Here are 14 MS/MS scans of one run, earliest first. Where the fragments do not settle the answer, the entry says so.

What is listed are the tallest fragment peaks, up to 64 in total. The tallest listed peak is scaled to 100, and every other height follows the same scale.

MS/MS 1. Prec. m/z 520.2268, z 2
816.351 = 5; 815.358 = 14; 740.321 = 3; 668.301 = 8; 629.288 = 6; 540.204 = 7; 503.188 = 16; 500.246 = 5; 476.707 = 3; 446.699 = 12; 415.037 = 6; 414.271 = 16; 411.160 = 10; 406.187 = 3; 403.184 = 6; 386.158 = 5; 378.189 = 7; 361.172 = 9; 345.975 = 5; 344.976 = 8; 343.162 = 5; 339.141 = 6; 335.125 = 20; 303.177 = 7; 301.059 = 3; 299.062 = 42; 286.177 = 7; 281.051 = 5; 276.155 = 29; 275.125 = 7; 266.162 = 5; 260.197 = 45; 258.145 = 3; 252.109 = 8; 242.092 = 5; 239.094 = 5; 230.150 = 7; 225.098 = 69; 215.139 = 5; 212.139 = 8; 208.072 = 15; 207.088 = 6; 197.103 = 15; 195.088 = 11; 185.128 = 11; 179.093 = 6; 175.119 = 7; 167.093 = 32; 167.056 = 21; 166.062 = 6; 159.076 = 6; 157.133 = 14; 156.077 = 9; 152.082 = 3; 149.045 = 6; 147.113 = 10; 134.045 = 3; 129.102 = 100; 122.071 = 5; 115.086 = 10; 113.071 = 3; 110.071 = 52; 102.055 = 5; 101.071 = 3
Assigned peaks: {"y2 +KE": 276.155, "y4 +SH": 500.246, "y5 +E": 629.288, "y6 +E[Carbamidomethyl]": 815.358, "y7²⁺ +H": 476.707, "b2 +SH": 225.098, "b3 +E[Carbamidomethyl]": 411.160, "b4 +E": 540.204, "b7²⁺ +SHK": 446.699, "y2-H2O": 258.145, "b2-H2O": 207.088, "a2": 197.103, "imm(E)": 102.055, "imm(H)": 110.071}
Ranked matches:
  SHE[Carbamidomethyl]ESHKE: 0.75

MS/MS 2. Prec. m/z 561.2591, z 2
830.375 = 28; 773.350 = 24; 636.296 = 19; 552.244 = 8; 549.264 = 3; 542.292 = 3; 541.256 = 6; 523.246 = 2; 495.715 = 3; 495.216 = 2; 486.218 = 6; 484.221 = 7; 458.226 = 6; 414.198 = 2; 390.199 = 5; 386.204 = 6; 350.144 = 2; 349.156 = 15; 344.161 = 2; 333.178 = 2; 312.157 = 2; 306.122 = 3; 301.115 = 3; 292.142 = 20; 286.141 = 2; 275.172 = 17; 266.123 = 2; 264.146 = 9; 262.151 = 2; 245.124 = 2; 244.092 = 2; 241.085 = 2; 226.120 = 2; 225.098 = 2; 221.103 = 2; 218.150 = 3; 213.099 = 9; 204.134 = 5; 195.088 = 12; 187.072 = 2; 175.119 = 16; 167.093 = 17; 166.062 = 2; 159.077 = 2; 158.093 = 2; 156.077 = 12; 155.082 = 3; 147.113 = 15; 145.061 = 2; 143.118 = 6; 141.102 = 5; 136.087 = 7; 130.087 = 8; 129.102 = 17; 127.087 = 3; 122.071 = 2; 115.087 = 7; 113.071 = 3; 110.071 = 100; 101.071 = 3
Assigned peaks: {"y1 +R": 175.119, "y2 +S": 262.151, "y5 +AES": 549.264, "y6 +S": 636.296, "y7 +H": 773.350, "y8 +G": 830.375, "y9²⁺ +H": 484.221, "b2 +[Delta:H(2)C(2)]-AG": 155.082, "b3 +H": 292.142, "b5 +GH": 486.218, "y1-NH3": 158.093, "y2-NH3": 245.124, "a2": 127.087, "a3": 264.146, "a5": 458.226, "int. SA": 159.077, "int. GH-CO": 167.093, "int. GH": 195.088, "int. HS": 225.098, "imm(H)": 110.071}
Ranked matches:
  [Delta:H(2)C(2)]-AGHGHSAESSR: 0.90
Order taken from the database: A1-G2, A7-S9

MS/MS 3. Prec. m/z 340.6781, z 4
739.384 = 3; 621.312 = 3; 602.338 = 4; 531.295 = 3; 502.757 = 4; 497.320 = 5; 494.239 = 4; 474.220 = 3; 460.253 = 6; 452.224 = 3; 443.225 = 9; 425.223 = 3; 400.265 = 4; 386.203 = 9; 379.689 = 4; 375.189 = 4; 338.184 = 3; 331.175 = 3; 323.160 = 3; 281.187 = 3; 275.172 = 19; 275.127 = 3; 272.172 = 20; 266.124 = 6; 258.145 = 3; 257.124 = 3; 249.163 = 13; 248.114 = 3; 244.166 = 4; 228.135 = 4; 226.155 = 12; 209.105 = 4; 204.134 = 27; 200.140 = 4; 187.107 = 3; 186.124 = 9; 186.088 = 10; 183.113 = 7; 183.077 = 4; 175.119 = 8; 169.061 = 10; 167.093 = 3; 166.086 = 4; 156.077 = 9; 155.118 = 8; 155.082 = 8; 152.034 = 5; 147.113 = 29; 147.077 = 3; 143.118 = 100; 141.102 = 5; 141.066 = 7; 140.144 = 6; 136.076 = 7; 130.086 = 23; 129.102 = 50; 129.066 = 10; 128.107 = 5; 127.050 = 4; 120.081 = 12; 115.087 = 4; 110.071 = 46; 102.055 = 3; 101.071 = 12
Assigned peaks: {"y1 +K": 147.113, "y2 +G": 204.134, "y3 +A": 275.172, "y5 +GQ": 460.253, "y6 +A": 531.295, "y8 +HA": 739.384, "y11²⁺ +GAH": 502.757, "b2 +[Carbamidomethyl]-LG": 228.135, "b6": 621.312, "b7²⁺ +H": 379.689, "y1-H2O": 129.102, "y1-NH3": 130.086, "y2-H2O": 186.124, "y2-NH3": 187.107, "y3-NH3": 258.145, "y4-NH3": 386.203, "y5-NH3": 443.225, "y11-NH3²⁺": 494.239, "b3-H2O": 338.184, "a1": 143.118, "a2": 200.140, "int. GA": 129.066, "int. GQ": 186.088, "int. AH": 209.105, "int. QGA": 257.124, "int. GAH": 266.124, "int. HH": 275.127, "imm(Q)": 101.071, "imm(H)": 110.071}
Ranked matches:
  [Carbamidomethyl]-LGQGAHHAAGQAGK: 0.70

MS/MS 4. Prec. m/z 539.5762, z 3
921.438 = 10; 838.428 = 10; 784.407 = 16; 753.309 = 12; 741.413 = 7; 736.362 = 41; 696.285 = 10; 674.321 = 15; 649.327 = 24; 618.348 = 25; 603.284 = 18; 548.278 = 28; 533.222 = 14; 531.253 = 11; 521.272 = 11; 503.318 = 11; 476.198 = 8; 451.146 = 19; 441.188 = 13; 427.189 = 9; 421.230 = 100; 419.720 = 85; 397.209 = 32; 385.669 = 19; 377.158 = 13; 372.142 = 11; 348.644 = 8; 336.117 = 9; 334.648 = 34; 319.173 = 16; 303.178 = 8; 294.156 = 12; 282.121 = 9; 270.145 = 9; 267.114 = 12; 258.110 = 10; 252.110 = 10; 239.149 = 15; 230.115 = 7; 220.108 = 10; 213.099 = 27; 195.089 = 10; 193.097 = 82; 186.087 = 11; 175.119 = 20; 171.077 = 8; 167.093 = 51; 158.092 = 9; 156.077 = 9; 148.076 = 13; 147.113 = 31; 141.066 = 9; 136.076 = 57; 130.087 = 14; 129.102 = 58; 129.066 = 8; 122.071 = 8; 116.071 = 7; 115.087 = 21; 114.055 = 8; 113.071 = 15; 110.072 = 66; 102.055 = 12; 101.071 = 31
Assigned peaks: {"y1 +R": 175.119, "y3 +GS": 319.173, "y5 +QT": 548.278, "y6 +T": 649.327, "y7 +S": 736.362, "y9 +GQ": 921.438, "b1 +[Carbamidomethyl]-H": 195.089, "b2 +G": 252.110, "b4 +HS": 476.198, "b5 +G": 533.222, "b5²⁺": 267.114, "b6 +Y": 696.285, "b6²⁺": 348.644, "b7 +G": 753.309, "b7²⁺": 377.158, "b8²⁺ +Q": 441.188, "y1-NH3": 158.092, "y5-NH3": 531.253, "b5-H2O²⁺": 258.110, "a1": 167.093, "int. GHS": 282.121, "imm(Q)": 101.071, "imm(H)": 110.072, "imm(Y)": 136.076}
Ranked matches:
  [Carbamidomethyl]-HGHSGYGQSTQTGSR: 0.40
  H[Carbamidomethyl]GHSGYGQSTQTGSR: 0.25
  HGH[Carbamidomethyl]SGYGQSTQTGSR: 0.05
The doubt is over which residue is modified.

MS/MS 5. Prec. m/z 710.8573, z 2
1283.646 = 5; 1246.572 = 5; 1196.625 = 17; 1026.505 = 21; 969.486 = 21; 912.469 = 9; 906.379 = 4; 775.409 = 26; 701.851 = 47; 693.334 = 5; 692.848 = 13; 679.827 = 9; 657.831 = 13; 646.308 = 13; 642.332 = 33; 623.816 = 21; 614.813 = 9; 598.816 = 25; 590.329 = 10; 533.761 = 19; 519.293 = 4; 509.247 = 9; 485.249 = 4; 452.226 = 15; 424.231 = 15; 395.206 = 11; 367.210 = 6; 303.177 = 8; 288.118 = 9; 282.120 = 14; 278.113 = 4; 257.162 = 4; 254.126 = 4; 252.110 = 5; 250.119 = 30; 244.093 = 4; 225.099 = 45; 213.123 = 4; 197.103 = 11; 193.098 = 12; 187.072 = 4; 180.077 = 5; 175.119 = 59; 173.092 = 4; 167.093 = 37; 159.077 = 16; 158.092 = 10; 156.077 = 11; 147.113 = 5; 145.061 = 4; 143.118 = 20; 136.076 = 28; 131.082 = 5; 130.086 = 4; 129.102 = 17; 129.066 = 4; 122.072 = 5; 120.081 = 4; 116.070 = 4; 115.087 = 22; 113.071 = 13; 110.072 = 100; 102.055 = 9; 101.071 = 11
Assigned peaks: {"y1 +R": 175.119, "y5": 519.293, "y6 +A": 590.329, "y8 +GQ": 775.409, "y9 +H[Carbamidomethyl]": 969.486, "y9²⁺": 485.249, "y10 +G": 1026.505, "y12 +GI": 1196.625, "y12²⁺": 598.816, "y13 +S": 1283.646, "y13²⁺": 642.332, "b2 +HS": 225.099, "b3 +G": 282.120, "b4 +I": 395.206, "b5 +G": 452.226, "b6 +H[Carbamidomethyl]": 646.308, "y1-NH3": 158.092, "y2-NH3": 257.162, "a2": 197.103, "a3": 254.126, "a4": 367.210, "a5": 424.231, "parent-H2O²⁺": 701.851, "int. AS-CO": 131.082, "int. SG": 145.061, "int. AS": 159.077, "int. GH[Carbamidomethyl]": 252.110, "imm(Q)": 101.071, "imm(H)": 110.072}
Ranked matches:
  HSGIGH[Carbamidomethyl]GQASSAVR: 0.70

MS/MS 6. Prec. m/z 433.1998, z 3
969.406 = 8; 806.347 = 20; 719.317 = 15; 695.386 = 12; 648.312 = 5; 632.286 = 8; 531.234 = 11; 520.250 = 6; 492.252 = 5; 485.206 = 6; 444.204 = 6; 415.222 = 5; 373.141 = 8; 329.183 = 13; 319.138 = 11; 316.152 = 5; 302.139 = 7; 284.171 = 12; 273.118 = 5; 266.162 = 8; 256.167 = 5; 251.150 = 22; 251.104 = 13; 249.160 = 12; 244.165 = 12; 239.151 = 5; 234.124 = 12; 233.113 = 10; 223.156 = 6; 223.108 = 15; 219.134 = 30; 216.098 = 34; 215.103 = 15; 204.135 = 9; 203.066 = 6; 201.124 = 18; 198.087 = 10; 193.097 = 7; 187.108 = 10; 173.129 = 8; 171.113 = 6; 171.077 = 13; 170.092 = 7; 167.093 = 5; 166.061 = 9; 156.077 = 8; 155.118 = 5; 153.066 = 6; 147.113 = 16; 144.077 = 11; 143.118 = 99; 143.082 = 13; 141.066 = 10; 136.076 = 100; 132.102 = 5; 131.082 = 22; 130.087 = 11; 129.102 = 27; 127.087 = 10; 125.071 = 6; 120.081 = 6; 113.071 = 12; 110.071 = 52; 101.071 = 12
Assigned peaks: {"y1 +K": 147.113, "y2 +H": 284.171, "y3 +C[Carbamidomethyl]": 444.204, "y4 +S": 531.234, "y5 +T": 632.286, "y6 +S": 719.317, "y7 +S": 806.347, "y8 +Y": 969.406, "y8²⁺": 485.206, "b2 +[Carbamidomethyl]-TG": 216.098, "b3 +I": 329.183, "b4 +Y": 492.252, "y1-H2O": 129.102, "y1-NH3": 130.087, "y2-H2O": 266.162, "b2-H2O": 198.087, "a1": 131.082, "imm(H)": 110.071, "imm(Y)": 136.076}
Ranked matches:
  [Carbamidomethyl]-TGIYSSTSC[Carbamidomethyl]HK: 0.70

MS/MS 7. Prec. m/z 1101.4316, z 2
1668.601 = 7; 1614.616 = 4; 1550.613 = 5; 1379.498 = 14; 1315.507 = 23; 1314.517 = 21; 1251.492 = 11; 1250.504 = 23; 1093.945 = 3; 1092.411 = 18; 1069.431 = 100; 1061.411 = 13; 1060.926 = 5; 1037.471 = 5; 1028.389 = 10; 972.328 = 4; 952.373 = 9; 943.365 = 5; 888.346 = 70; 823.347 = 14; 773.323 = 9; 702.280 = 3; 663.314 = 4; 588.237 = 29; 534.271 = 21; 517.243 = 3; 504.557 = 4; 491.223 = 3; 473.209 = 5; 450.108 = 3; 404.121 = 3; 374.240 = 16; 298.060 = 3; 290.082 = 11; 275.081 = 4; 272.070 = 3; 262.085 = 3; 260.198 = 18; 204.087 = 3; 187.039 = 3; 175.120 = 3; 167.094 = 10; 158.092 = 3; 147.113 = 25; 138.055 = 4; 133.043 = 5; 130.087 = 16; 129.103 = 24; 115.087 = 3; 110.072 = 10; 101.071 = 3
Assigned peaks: {"y1 +K": 147.113, "y2 +I": 260.198, "y3 +N": 374.240, "y4 +C[Carbamidomethyl]": 534.271, "y5 +E": 663.314, "y6 +C[Carbamidomethyl]": 823.347, "y7 +E": 952.373, "y11": 1314.517, "y15": 1614.616, "y17²⁺ +RD": 943.365, "b4": 473.209, "b5 +D": 588.237, "b7 +GG": 702.280, "b8 +A": 773.323, "b9 +D": 888.346, "b11 +GM[Oxidation]": 1092.411, "b14 +SAE": 1379.498, "b16 +C[Carbamidomethyl]E": 1668.601, "b19²⁺ +C[Carbamidomethyl]NI": 1028.389, "y1-H2O": 129.103, "y1-NH3": 130.087, "y4-NH3": 517.243, "y15-CH4SO": 1550.613, "parent-CH4SO²⁺": 1069.431, "int. EC[Carbamidomethyl]-CO": 262.085, "int. EC[Carbamidomethyl]-H2O": 272.070, "int. C[Carbamidomethyl]N": 275.081, "int. EC[Carbamidomethyl]": 290.082, "int. EC[Carbamidomethyl]N": 404.121, "int. C[Carbamidomethyl]EC[Carbamidomethyl]": 450.108, "imm(C(cam))": 133.043}
Ranked matches:
  [Carbamidomethyl]-GSDRDGGADGM[Oxidation]SAEC[Carbamidomethyl]EC[Carbamidomethyl]NIK: 0.70

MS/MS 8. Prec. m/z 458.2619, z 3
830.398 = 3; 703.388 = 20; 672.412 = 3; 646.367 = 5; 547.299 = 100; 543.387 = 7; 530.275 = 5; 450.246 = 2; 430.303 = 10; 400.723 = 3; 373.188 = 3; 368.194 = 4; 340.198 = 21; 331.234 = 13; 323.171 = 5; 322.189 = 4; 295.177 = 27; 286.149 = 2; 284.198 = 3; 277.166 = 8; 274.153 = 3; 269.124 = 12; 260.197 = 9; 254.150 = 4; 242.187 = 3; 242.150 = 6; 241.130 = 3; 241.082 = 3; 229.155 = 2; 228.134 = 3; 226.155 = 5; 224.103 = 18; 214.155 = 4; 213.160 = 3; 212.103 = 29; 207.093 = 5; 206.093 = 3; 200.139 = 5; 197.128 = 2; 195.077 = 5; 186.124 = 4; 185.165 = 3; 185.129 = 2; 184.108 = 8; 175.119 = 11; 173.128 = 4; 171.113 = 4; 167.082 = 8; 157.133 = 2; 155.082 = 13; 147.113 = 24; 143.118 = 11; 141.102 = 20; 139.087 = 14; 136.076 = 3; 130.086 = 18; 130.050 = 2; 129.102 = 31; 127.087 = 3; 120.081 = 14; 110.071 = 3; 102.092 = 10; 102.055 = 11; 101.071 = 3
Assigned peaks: {"y1 +K": 147.113, "y2 +L": 260.197, "y3 +A": 331.234, "y4 +V": 430.303, "y5 +L": 543.387, "b1 +[Carbamidomethyl]-K": 186.124, "y1-H2O": 129.102, "y1-NH3": 130.086, "y2-H2O": 242.187, "imm(E)": 102.055}
Ranked matches:
  [Carbamidomethyl]-KKEEEELVALK: 0.50

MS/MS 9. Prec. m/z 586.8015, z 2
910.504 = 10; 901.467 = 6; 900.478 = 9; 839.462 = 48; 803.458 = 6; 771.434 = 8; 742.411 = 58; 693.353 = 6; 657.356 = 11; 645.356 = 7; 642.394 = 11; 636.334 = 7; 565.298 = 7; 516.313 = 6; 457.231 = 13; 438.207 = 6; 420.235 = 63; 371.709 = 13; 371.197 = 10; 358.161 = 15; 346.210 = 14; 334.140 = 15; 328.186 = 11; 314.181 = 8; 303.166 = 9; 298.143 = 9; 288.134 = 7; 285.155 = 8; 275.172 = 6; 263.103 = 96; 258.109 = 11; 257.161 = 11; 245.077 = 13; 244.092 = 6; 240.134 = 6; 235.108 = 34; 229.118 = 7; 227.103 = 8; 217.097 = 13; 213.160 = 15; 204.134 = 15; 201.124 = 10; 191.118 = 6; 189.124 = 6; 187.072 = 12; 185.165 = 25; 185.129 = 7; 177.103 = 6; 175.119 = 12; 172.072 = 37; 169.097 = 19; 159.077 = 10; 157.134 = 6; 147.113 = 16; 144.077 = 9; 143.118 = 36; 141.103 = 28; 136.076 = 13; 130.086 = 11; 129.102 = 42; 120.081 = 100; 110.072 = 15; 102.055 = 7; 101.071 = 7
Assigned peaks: no assignments
Ranked matches: no confident match

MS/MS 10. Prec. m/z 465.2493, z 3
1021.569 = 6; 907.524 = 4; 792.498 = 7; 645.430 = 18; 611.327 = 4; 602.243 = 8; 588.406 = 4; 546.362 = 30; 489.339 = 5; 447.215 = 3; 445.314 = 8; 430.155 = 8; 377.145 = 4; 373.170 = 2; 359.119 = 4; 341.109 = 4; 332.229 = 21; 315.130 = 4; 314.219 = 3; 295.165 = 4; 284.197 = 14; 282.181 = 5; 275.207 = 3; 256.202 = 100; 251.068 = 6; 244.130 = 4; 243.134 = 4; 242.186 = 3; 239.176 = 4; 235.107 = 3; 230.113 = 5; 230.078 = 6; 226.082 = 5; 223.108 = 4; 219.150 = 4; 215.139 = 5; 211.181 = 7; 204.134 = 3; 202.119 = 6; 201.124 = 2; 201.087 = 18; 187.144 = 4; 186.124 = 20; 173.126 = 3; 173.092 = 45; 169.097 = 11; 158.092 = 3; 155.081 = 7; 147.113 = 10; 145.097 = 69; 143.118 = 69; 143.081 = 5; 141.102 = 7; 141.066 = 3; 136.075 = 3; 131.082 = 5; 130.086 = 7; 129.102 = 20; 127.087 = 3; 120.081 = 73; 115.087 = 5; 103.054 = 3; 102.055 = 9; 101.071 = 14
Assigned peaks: {"y1 +K": 147.113, "y2 +K[Carbamidomethyl]": 332.229, "y3 +L": 445.314, "y4 +T": 546.362, "y5 +V": 645.430, "y6 +F": 792.498, "y7 +D": 907.524, "y8 +N": 1021.569, "y10²⁺ +AE": 611.327, "b2 +TA": 173.092, "b3 +A": 244.130, "b4 +E": 373.170, "b6 +ND": 602.243, "y1-H2O": 129.102, "y1-NH3": 130.086, "y2-H2O": 314.219, "b2-H2O": 155.081, "a2": 145.097, "int. AA-CO": 115.087, "int. AA": 143.081, "int. TL-CO": 187.144, "int. AE": 201.087, "int. VT": 201.124, "int. TL": 215.139, "int. ND": 230.078, "int. AEN": 315.130, "int. END-H2O": 341.109, "int. END": 359.119, "int. NDF": 377.145, "int. AEND": 430.155, "imm(E)": 102.055, "imm(F)": 120.081}
Ranked matches:
  TAAENDFVTLK[Carbamidomethyl]K: 0.75

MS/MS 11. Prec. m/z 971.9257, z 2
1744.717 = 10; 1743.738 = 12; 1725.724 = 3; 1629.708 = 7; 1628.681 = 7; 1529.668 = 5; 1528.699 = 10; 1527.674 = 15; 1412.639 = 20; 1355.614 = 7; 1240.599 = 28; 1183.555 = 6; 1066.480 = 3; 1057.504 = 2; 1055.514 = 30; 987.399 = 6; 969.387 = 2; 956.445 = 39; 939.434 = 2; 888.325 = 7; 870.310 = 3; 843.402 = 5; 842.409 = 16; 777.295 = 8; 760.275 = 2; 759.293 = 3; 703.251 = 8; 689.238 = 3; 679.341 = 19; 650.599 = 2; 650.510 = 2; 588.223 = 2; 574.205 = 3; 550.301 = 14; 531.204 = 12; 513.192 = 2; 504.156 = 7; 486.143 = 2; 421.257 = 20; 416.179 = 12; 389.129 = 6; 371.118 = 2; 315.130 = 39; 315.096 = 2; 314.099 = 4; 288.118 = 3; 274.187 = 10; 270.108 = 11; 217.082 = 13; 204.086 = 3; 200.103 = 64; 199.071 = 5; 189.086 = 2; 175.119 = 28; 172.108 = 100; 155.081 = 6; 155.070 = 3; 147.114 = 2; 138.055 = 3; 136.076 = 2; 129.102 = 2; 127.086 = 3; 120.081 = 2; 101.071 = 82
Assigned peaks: {"y1 +R": 175.119, "y2 +V": 274.187, "y3 +F": 421.257, "y4 +E": 550.301, "y5 +E": 679.341, "y6 +Y": 842.409, "y7 +N": 956.445, "y8 +V": 1055.514, "y10 +GQ": 1240.599, "y11 +D": 1355.614, "y12 +G": 1412.639, "y13 +D": 1527.674, "y15 +DT": 1743.738, "b2 +[Carbamidomethyl]-AA": 200.103, "b3 +D": 315.130, "b4 +T": 416.179, "b5 +D": 531.204, "b6 +G": 588.223, "b7 +D": 703.251, "b8 +G": 760.275, "b9 +Q": 888.325, "b10 +V": 987.399, "y15-H2O": 1725.724, "b5-H2O": 513.192, "b9-H2O": 870.310, "b10-H2O": 969.387, "a1": 101.071, "a2": 172.108, "int. DT-CO": 189.086, "int. DT-H2O": 199.071, "int. DT": 217.082, "int. ADT-H2O": 270.108, "int. ADT": 288.118, "int. DTDG": 389.129, "imm(F)": 120.081, "imm(Y)": 136.076}
Ranked matches:
  [Carbamidomethyl]-AADTDGDGQVNYEEFVR: 0.70

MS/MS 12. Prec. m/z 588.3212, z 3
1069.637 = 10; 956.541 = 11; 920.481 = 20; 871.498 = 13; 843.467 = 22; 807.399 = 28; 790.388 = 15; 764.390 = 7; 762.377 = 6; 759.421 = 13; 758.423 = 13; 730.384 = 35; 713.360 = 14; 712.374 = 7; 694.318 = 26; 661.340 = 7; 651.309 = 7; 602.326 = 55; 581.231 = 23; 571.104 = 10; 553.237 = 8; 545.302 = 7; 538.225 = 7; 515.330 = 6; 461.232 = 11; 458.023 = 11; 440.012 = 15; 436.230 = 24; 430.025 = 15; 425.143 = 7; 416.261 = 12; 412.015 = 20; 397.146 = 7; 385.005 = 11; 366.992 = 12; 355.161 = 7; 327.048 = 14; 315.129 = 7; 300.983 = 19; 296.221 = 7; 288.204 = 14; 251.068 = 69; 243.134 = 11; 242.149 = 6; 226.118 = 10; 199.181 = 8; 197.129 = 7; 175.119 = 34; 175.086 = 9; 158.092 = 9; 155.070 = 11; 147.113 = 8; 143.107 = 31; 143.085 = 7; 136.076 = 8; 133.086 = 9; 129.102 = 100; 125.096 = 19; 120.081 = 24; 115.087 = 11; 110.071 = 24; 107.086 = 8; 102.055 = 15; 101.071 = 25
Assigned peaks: {"y1 +R": 175.119, "y2 +L": 288.204, "y3 +Q": 416.261, "y4 +E": 545.302, "y5 +G": 602.326, "y6 +Q": 730.384, "y7 +L": 843.467, "y9 +LL": 1069.637, "b5": 581.231, "b6 +L": 694.318, "b7 +L": 807.399, "b8 +L": 920.481, "y1-NH3": 158.092, "y6-H2O": 712.374, "y6-NH3": 713.360, "a1": 129.102, "a5": 553.237, "int. LQ": 242.149, "int. QGE": 315.129, "int. GDDH": 425.143, "imm(Q)": 101.071, "imm(E)": 102.055, "imm(H)": 110.071}
Ranked matches:
  [Carbamidomethyl]-VGDDHLLLLQGEQLR: 0.60
  VGDDH[Carbamidomethyl]LLLLQGEQLR: 0.10
The doubt is over which residue is modified.

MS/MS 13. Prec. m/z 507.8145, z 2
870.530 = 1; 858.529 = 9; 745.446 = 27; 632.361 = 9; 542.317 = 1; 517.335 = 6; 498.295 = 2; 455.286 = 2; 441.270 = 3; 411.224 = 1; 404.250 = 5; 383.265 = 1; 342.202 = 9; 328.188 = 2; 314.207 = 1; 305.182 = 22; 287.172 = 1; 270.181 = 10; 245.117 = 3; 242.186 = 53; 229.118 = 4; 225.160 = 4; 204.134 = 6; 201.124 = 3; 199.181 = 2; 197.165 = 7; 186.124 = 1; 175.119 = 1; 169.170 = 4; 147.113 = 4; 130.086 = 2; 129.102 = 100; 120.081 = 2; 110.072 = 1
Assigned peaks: {"y1 +K": 147.113, "y2 +G": 204.134, "y3 +T": 305.182, "y4 +V": 404.250, "y5 +L": 517.335, "y6 +D": 632.361, "y7 +I": 745.446, "y8 +L": 858.529, "b2 +[Carbamidomethyl]-VL": 270.181, "b3 +I": 383.265, "b4 +D": 498.295, "y1-NH3": 130.086, "y2-H2O": 186.124, "y3-H2O": 287.172, "a1": 129.102, "a2": 242.186, "int. VT": 201.124, "int. ID": 229.118, "int. LVT": 314.207, "int. DLV": 328.188, "int. LID": 342.202, "int. IDLV": 441.270, "int. LIDL": 455.286}
Ranked matches:
  [Carbamidomethyl]-VLIDLVTGK: 0.90
Order taken from the database: none

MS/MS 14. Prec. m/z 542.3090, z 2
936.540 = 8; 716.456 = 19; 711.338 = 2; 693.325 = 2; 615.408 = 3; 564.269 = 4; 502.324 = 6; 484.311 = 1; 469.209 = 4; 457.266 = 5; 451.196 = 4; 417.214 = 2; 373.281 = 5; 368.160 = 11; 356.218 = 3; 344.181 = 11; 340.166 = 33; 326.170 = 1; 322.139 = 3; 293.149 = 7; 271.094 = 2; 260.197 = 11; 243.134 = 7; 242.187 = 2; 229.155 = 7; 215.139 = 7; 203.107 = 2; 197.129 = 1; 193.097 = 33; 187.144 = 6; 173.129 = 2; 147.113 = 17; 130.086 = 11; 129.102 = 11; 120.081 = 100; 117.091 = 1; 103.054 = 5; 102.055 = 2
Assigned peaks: {"y1 +K": 147.113, "y2 +L": 260.197, "y3 +I": 373.281, "y4 +E": 502.324, "y5 +I": 615.408, "y6 +T": 716.456, "b2 +[Carbamidomethyl]-FY": 368.160, "b3 +T": 469.209, "b5 +IE": 711.338, "y1-H2O": 129.102, "y1-NH3": 130.086, "y2-H2O": 242.187, "y4-H2O": 484.311, "b3-H2O": 451.196, "b5-H2O": 693.325, "a2": 340.166, "int. TI-CO": 187.144, "int. TI-H2O": 197.129, "int. TI": 215.139, "int. IE": 243.134, "int. TIE-H2O": 326.170, "int. TIE": 344.181, "int. IEI": 356.218, "int. TIEI": 457.266, "imm(E)": 102.055, "imm(F)": 120.081}
Ranked matches:
  [Carbamidomethyl]-FYTIEILK: 0.40

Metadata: The material is from Homo sapiens. Sample conditions: material: skin stratum corneum (tape strip); clinical group: normal skin. The proteins underwent trypsin digestion. Fragmentation: HCD; instrument: Q Exactive.